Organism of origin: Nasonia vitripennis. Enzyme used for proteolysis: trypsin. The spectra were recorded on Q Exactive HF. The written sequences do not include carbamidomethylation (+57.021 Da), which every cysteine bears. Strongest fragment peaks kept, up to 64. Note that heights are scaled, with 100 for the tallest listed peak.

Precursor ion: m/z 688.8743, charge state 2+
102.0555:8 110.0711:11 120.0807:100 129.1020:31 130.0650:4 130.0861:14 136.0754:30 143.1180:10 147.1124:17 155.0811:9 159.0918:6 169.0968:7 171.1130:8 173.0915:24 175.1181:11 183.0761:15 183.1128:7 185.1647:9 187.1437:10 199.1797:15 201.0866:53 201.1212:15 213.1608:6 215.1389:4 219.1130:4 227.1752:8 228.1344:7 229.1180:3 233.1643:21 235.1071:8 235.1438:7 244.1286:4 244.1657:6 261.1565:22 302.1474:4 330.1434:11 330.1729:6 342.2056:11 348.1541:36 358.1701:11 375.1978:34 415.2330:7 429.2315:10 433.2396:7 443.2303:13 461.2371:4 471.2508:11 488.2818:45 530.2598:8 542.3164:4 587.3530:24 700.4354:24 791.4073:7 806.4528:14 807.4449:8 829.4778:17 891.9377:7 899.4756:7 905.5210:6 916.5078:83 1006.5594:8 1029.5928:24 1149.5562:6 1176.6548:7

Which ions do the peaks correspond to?
102.0555  a1
120.0807  Imm-F
129.1020  y1-H2O
130.0861  y1-NH3
147.1124  y1
173.0915  a2
183.0761  b2-H2O
183.1128  int. LS-H2O
185.1647  int. LV-CO
201.0866  b2
201.1212  int. LS
213.1608  int. LV
219.1130  int. AF
228.1344  int. LN
244.1286  y2-NH3
261.1565  y2
330.1434  b3-H2O
342.2056  y6-NH3++
348.1541  b3
358.1701  y3-NH3
375.1978  y3
429.2315  int. SELV
443.2303  b4-H2O
461.2371  b4
471.2508  y4-NH3
488.2818  y4
530.2598  b5-H2O
587.3530  y5
700.4354  y6
829.4778  y7
899.4756  y8-NH3
916.5078  y8
1029.5928  y9
1176.6548  y10

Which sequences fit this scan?
EAFLSELVLNNK, high

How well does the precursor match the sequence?
theoretical_mz=688.8746; error=-0.5 ppm.

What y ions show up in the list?
y1, y2, y3, y4, y5, y6, y7, y8, y9 and y10.

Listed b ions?
b2, b3 and b4.